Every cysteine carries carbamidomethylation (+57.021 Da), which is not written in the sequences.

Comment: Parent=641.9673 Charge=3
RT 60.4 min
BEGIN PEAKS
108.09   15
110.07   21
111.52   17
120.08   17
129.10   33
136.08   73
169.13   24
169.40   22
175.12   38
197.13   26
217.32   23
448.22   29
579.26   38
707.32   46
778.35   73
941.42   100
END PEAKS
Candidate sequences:
1) GADQQSSIPVYAQMEGSR (fairly confident, 90%)
Molecular formula: C79H126N24O30S
Theoretical neutral mass: 1922.8792 Da
Explained intensity: 75%
Cleavages seen: 6 of 17
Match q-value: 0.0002
Taxon: Toxoplasma gondii
Residues the ladder does not order: G1-V10, E15-S17
Matched peaks:
136.08	immonium Y
169.13	internal-PV-CO
175.12	y1
197.13	internal-PV
448.22	y4
579.26	y5
707.32	y6
778.35	y7
941.42	y8

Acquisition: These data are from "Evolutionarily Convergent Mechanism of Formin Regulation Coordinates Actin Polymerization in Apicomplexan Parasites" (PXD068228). The sample derives from Toxoplasma gondii ME49. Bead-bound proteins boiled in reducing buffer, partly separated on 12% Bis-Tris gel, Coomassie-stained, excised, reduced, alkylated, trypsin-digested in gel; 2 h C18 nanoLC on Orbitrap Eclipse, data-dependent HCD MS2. Experimental condition: strain: ME49; extract: in-gel tryptic digest. Protein digestion was performed with trypsin. Spectra were acquired on Orbitrap Eclipse.